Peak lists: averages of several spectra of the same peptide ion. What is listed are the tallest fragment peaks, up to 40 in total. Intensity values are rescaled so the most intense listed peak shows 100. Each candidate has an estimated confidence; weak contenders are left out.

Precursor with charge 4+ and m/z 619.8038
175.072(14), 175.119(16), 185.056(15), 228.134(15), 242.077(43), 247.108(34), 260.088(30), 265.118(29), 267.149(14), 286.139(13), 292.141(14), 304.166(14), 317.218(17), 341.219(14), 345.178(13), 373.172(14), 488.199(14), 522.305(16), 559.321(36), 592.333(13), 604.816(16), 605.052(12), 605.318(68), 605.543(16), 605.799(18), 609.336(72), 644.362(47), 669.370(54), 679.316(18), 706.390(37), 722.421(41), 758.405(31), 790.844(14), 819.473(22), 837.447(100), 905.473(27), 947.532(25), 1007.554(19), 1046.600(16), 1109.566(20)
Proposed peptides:
1. EYC[+57.0215]IKPMNCPGHVQIFNQGLK	good, 90%
PTMs: carbamidomethylation on C3 | Molecular formula: C109H170N30O30S3 | Cleavages seen: 8 of 20 | Species: Escherichia coli | Order taken from the database: E1-C9, P10-G11, N17-Q18, G19-K21
Peak annotations: 317.218 [y3+], 559.321 [y5+], 706.390 [y6+], 819.473 [y7+], 947.532 [y8+], 1046.600 [y9+], 592.333 [y10++], 669.370 [y12++], 265.118 [a2+], 292.141 [int PGH], 341.219 [int VQI]

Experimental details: Species: Escherichia coli. These are HCD spectra.